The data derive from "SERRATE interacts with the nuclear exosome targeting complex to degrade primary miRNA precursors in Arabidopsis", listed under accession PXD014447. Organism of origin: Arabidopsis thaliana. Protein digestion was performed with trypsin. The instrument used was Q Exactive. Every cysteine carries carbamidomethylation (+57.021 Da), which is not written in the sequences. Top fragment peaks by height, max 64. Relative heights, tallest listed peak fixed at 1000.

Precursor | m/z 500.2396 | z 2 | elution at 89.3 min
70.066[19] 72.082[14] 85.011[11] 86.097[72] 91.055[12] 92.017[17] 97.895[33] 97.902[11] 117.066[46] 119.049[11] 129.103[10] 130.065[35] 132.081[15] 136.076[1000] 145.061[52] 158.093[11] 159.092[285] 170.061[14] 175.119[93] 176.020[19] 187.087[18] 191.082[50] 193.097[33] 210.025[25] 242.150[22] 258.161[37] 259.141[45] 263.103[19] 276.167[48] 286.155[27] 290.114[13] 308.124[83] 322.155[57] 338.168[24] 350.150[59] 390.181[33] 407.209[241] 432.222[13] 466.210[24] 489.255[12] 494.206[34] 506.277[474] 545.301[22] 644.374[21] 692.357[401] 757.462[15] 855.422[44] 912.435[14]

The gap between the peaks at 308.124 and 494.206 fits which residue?
Difference 186.082, in line with tryptophan (W) (residue mass 186.079).

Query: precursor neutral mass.
It comes to 998.465 Da, via (m/z − 1.00728) × 2.

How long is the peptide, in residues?
The peptide has 8 residues.

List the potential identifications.
SGYWVMTR
Chance of being right: 99%

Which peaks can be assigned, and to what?
y(1) 175.119
y(2) 276.167
y(3) 407.209
y(4) 506.277
y(5) 692.357
y(6) 855.422
y(7) 912.435
b(2) 145.061
b(3) 308.124
b(4) 494.206
y(1)-NH3 158.093
y(2)-NH3 259.141
y(3)-NH3 390.181
y(4)-NH3 489.255
y(5)-NH3++ 338.168
b(3)-H2O 290.114
a(2) 117.066
a(4) 466.210
int(WV-CO) 258.161
int(WV) 286.155
int(YW-CO) 322.155
int(YW) 350.150
immonium V 72.082
immonium Y 136.076
immonium W 159.092

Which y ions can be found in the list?
y1, y2, y3, y4, y5, y6 and y7.

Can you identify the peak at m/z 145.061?
Identity of m/z 145.061: b(2) - the first 2 residues (SG), charge 1+.

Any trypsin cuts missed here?
Missed sites: 0.

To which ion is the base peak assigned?
m/z 136.076 represents immonium Y, namely the immonium ion of tyrosine.